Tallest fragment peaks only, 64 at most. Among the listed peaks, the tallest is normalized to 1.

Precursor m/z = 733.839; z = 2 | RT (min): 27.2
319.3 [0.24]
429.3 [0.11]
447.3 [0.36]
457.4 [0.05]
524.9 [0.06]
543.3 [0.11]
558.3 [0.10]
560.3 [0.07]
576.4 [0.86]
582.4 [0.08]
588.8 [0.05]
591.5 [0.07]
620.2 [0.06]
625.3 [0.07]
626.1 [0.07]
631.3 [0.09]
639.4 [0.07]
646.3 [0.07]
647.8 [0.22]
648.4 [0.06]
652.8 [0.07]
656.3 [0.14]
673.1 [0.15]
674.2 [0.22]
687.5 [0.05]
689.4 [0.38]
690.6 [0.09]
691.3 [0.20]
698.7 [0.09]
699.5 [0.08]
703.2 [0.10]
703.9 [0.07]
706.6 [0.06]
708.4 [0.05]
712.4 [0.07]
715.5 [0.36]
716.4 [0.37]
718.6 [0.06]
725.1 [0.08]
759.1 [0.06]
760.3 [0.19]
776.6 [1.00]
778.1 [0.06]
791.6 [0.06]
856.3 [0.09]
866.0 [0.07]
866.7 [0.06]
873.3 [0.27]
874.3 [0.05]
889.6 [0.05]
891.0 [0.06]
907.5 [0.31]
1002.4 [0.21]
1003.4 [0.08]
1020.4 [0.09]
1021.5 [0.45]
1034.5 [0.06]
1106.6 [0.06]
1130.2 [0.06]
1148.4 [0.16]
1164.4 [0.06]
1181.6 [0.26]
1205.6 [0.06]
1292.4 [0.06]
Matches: {"ATLC[Carbamidomethyl]NMSIEQGSR": 0.99}
Modified residues: carbamidomethylation on C4; Share of listed intensity explained: 58%; Bond coverage: 11 of 12; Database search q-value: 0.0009; Precursor neutral mass: 1465.663 Da; Order taken from the database: S12-R13
Fragment annotation: 319.3 (y3); 429.3 (y4-H2O); 447.3 (y4); 543.3 (b5-NH3); 558.3 (y5-H2O); 560.3 (b5); 576.4 (y5); 591.5 (y10 2+); 647.8 (y11 2+); 689.4 (y6); 690.6 (y6 iso1); 691.3 (b6); 698.7 (y12 2+); 760.3 (b7-H2O); 776.6 (y7); 907.5 (y8); 1002.4 (b9-H2O); 1020.4 (b9); 1021.5 (y9); 1181.6 (y10); 1205.6 (b11)

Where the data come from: Protease for the digest: trypsin. Precursor fragmentation: CID. The fragment scans are low resolution (about ±0.5 m/z).